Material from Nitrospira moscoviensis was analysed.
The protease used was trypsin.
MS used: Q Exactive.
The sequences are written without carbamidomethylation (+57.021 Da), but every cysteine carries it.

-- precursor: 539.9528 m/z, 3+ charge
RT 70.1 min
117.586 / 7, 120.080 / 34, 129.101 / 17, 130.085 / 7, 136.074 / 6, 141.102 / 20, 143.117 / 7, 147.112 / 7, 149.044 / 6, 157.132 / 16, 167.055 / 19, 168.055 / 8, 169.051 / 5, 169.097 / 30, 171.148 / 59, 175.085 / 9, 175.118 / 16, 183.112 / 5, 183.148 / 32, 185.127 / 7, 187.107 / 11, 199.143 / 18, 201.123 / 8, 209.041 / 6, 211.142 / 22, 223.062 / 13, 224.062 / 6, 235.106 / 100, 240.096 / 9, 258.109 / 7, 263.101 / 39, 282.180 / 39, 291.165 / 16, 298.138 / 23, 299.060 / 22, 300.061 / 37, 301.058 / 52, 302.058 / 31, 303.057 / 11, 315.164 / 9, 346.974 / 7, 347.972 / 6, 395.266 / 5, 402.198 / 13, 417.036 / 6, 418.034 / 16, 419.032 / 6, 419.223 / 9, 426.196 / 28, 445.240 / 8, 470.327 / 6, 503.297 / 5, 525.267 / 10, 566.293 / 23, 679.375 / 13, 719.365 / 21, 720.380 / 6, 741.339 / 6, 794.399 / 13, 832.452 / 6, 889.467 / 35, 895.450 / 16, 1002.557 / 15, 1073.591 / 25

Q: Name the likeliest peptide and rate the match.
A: VVPAEQVTDIFQGSK
Match confidence: 99%

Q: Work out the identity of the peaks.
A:
imm(F): 120.080
y(1)-H2O: 129.101
y(1)-NH3: 130.085
y(1): 147.112
a(2): 171.148
b(2): 199.143
y(3): 291.165
PAE internal: 298.138
y(4)-NH3: 402.198
y(4): 419.223
PAEQ internal: 426.196
PAEQV internal: 525.267
y(5): 566.293
y(6): 679.375
y(7): 794.399
y(8): 895.450

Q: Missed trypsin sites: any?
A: No missed sites.